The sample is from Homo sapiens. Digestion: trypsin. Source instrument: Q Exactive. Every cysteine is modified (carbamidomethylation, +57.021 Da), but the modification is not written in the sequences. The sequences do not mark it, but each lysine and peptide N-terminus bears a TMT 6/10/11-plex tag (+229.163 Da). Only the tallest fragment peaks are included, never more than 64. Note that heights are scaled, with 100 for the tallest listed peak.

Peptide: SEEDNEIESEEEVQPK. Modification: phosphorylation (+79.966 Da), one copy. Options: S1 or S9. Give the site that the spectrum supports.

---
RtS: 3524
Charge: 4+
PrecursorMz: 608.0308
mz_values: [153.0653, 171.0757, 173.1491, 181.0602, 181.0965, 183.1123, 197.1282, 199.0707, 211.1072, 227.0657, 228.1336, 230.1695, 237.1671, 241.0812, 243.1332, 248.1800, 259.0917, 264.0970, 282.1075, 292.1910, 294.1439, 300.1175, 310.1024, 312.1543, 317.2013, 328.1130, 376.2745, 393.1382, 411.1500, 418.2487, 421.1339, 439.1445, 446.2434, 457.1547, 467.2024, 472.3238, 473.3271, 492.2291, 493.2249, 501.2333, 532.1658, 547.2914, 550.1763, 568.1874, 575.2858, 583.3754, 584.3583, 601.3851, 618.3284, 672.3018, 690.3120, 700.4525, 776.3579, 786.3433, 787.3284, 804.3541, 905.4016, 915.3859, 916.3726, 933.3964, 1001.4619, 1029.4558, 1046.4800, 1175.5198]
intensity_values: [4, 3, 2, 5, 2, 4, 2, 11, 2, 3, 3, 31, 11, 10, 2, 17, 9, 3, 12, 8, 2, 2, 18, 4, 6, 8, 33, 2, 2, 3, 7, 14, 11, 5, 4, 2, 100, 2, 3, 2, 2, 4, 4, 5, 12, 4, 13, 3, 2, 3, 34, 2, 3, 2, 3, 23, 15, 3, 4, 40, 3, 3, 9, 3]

When tested against b(4) at 690.3120, b(5) at 804.3541 and b(6) at 933.3964, the placement at S9 holds and the placement at S1 does not. The position is S9, as in SEEDNEIES(ph)EEEVQPK.

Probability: 99%
Annotation: 376.27: y(1) +K, 473.33: y(2) +P, 237.17: y(2)^2+, 601.39: y(3) +Q, 700.45: y(4) +V, 317.20: b(1) +S, 446.24: b(2) +E, 575.29: b(3) +E, 690.31: b(4) +D, 804.35: b(5) +N, 933.40: b(6) +E, 1046.48: b(7) +I, 1175.52: b(8) +E, 583.38: y(3)-H2O, 584.36: y(3)-NH3, 672.30: b(4)-H2O, 786.34: b(5)-H2O, 787.33: b(5)-NH3, 915.39: b(6)-H2O, 916.37: b(6)-NH3, 1029.46: b(7)-NH3, 418.25: a(2), 547.29: a(3), 776.36: a(5), 905.40: a(6), 228.13: internal VQ, 241.08: internal EE-H2O, 243.13: internal EI, 259.09: internal EE, 230.17: intact tag